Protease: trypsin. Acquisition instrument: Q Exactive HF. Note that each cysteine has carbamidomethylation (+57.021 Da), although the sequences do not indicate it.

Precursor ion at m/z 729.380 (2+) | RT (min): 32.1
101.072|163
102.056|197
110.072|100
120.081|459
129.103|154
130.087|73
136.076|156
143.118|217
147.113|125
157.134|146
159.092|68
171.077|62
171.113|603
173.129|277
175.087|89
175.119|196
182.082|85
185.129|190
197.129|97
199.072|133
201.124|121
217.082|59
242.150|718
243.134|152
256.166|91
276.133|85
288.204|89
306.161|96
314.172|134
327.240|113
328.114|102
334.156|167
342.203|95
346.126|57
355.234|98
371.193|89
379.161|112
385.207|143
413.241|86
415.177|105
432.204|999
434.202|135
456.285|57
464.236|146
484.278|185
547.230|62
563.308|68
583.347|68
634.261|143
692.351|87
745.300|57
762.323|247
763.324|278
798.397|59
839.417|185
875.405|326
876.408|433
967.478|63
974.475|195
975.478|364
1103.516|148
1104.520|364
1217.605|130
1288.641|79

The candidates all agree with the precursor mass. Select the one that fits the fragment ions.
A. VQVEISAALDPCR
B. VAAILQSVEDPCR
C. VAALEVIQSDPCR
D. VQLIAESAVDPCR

Answer C: VAALEVIQSDPCR. How many b and y ions match? 3 for A, 7 for B, 13 for C and 3 for D.

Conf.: almost certain
Annotation:
* 432.204 = y3+
* 242.150 = b3+
* 171.113 = b2+
* 875.405 = y7+
* 762.323 = y6+
* 143.118 = a2+
* 102.056 = imm E
* 175.119 = y1+
* 974.475 = y8+
* 484.278 = b5+
* 101.072 = imm Q
* 1103.516 = y9+
* 385.207 = int(AALE)
* 634.261 = y5+
* 314.172 = int(ALE)
* 327.240 = a4+
* 415.177 = y3-NH3+
* 355.234 = b4+
* 342.203 = int(LEV)
* 256.166 = int(AAL)
* 413.241 = int(ALEV)
* 583.347 = b6+
* 547.230 = y4+
* 456.285 = a5+
* 745.300 = y6-NH3+